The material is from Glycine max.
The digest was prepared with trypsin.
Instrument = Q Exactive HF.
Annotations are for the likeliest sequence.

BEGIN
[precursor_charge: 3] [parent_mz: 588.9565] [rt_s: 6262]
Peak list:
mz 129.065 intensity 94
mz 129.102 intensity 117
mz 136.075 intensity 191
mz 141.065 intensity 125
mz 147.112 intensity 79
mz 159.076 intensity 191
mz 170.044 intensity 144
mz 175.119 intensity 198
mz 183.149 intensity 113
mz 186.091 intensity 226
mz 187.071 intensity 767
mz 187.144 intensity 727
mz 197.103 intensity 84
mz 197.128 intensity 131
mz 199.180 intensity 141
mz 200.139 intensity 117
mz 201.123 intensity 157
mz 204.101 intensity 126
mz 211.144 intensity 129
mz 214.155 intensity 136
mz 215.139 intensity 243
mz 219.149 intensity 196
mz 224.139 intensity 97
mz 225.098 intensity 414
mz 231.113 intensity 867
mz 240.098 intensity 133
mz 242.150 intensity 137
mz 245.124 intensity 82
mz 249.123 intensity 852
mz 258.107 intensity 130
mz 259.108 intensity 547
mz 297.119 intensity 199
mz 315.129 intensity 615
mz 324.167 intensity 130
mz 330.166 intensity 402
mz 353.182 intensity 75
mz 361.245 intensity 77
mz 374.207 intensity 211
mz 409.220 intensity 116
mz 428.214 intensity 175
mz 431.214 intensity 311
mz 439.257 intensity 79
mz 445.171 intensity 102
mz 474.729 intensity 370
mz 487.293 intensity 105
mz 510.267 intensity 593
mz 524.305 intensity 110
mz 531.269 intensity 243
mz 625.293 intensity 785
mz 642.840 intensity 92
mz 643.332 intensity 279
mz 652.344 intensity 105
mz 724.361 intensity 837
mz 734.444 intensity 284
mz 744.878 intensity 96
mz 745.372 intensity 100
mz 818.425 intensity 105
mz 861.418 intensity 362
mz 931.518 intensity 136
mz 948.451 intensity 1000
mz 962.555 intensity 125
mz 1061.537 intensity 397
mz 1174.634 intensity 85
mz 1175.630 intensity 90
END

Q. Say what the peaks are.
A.
| m/z | ion |
|---|---|
| 175.119 | y1 |
| 409.220 | y3 |
| 510.267 | y4 |
| 625.293 | y5 |
| 724.361 | y6 |
| 861.418 | y7 |
| 431.214 | y7(2+) |
| 948.451 | y8 |
| 474.729 | y8(2+) |
| 1061.537 | y9 |
| 531.269 | y9(2+) |
| 1174.634 | y10 |
| 744.878 | y13(2+) |
| 245.124 | y2-NH3 |
| 642.840 | y11-H2O(2+) |
| 643.332 | y11-NH3(2+) |
| 259.108 | b2-H2O |
| 445.171 | b4-H2O |
| 249.123 | a2 |
| 159.076 | GE-CO internal |
| 187.071 | GE internal |
| 197.103 | SH-CO internal |
| 201.123 | IS internal |
| 214.155 | QL-CO internal |
| 225.098 | SH internal |
| 240.098 | EQ-H2O internal |
| 242.150 | QL internal |
| 258.107 | EQ internal |
| 297.119 | GEQ-H2O internal |
| 315.129 | GEQ internal |
| 324.167 | SHV internal |
| 428.214 | GEQL internal |
| 1175.630 | y10+i |

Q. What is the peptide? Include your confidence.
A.
1) EFGEQLISHVDTFSR - near certain